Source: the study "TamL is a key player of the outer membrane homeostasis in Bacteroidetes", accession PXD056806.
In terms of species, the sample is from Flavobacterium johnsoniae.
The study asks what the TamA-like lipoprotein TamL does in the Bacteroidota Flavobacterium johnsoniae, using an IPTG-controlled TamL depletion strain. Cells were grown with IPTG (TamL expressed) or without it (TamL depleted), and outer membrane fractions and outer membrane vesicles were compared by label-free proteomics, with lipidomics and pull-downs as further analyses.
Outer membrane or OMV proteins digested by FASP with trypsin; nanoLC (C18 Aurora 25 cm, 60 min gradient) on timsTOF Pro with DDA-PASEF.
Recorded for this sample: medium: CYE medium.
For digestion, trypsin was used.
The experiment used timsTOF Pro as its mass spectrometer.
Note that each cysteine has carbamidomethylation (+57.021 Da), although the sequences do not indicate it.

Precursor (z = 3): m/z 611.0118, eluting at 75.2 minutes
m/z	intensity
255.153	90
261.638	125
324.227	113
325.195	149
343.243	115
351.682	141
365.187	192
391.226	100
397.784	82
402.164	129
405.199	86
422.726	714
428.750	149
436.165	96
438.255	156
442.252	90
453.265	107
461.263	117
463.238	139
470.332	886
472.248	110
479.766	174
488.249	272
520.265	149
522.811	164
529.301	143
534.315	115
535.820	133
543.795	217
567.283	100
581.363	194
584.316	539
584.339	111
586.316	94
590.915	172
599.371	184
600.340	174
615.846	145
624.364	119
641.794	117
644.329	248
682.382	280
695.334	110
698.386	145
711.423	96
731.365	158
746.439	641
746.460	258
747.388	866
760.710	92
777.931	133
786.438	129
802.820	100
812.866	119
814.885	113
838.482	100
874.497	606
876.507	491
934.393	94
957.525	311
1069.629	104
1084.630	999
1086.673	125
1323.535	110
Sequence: MKPNLYPLQFEPILK (confidence 99%)
Mods: none
Chemical formula: C88H139N19O21S
Mass error: +1.2 ppm
Explained intensity: 55%
Observed mass: 1830.014 Da
Residues whose order the peaks leave open: M1-K2, P3-L5, P12-K15
Peak identities: 324.227 [internal PIL], 365.187 [b6-H2O^2], 422.726 [b7^2], 428.750 [y7-H2O^2], 453.265 [internal EPIL], 470.332 [y4], 488.249 [internal PNLY], 534.315 [y9-NH3^2], 567.283 [b5-NH3], 581.363 [y5-H2O], 584.316 [b5], 599.371 [y5], 615.846 [y10-NH3^2], 698.386 [internal PNLYPL], 746.439 [y6], 747.388 [b6], 777.931 [y13-NH3^2], 786.438 [y13^2], 874.497 [y7], 957.525 [b8], 1084.630 [y9]